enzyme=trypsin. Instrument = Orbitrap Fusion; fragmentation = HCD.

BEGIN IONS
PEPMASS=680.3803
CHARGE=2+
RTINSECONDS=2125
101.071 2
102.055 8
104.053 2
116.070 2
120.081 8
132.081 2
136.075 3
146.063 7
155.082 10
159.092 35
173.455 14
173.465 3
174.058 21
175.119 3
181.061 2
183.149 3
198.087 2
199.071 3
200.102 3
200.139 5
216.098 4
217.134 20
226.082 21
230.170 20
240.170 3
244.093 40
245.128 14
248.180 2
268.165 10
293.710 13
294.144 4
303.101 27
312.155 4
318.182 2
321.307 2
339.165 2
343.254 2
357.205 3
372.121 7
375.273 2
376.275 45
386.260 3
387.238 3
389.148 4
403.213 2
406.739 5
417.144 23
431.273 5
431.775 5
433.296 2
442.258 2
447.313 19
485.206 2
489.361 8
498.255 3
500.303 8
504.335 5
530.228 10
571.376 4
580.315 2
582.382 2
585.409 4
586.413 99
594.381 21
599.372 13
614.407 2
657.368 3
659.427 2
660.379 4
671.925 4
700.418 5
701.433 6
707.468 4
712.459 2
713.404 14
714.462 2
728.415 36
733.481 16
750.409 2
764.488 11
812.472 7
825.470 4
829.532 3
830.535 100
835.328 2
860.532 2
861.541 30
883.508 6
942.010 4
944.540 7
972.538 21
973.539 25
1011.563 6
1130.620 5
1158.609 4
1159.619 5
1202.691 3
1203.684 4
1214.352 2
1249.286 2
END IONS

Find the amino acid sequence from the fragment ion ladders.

With m/z 680.3803 and charge 2+, the precursor has a neutral mass of 1358.746 Da.

Stepping through the y ions from the C-terminus, beginning from water plus a proton (19.018):
y1 376.275: +357.257 = K(+229.16)
y2 489.361: +113.086 = L/I
y3 586.413: +97.052 = P
y4 733.481: +147.068 = F
y5 830.535: +97.054 = P
Beyond the last y ion, up to the whole peptide (MH+): 529.22 = a gap that this step does not resolve

b ladder from the N-terminus, baseline proton = 1.007:
b1 174.058: +173.051 = M with the terminal +42.01
b2 303.101: +129.043 = E
b3 417.144: +114.043 = N
b4 530.228: +113.084 = L/I

The peptide comes out as (ac)-MENLPFPLK(tmt), calculated mass 1358.747 Da. The mass differences alone cannot distinguish L from I.

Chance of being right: 99%
Marked peaks: y1 (376.28), y2 (489.36), y3 (586.41), y4 (733.48), y5 (830.54), b1 (174.06), b2 (303.10), b3 (417.14), b4 (530.23), a1 (146.06), a3 (389.15), imm. E (102.06), imm. M (104.05), imm. F (120.08), cleaved tag (230.17)